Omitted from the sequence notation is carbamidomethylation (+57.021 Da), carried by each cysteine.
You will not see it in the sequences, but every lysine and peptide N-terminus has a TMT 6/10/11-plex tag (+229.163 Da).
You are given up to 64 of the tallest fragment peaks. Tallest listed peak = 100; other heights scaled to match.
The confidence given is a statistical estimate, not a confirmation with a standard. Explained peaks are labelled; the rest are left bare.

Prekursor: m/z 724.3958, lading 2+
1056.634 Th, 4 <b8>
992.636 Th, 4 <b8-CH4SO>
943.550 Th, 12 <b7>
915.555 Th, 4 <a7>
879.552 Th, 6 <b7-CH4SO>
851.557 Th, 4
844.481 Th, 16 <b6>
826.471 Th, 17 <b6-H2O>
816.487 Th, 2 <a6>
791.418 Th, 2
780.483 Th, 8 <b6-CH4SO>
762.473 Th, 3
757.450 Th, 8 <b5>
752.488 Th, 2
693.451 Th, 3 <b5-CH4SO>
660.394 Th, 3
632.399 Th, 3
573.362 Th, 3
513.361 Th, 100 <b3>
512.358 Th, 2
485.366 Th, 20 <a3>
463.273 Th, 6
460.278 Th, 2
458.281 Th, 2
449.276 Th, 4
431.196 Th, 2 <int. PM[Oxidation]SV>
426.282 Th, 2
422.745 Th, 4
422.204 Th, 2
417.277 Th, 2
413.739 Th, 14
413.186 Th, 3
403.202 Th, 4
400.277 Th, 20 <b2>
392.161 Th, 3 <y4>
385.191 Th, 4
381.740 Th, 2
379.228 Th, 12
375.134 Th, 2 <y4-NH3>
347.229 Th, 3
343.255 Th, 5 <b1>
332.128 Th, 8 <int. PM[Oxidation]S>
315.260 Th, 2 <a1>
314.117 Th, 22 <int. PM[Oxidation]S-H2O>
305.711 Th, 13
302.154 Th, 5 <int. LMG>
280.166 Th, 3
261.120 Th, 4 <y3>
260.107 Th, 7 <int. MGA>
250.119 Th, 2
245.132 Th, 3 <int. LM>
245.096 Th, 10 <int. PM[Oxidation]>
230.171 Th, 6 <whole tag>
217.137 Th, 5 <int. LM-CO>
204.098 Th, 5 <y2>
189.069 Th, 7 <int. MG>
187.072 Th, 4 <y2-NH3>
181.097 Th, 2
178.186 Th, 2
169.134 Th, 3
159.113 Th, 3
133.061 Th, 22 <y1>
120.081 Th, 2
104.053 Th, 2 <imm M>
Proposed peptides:
1. LGIPM[Oxidation]SVLMGAN (confidence 75%)
2. LGIP[Oxidation]MSVLMGAN (confidence 20%)
From protein: Glycerol-3-phosphate dehydrogenase [NAD(+)], cytoplasmic (GPD1, P21695)
Protein positions: 140-151
Protein's organism: Homo sapiens
Measured neutral mass: 1446.777 Da

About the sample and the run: The sample was prepared from Homo sapiens. Peptides were generated by digestion with trypsin. Fragmentation by HCD; spectra measured on Q Exactive.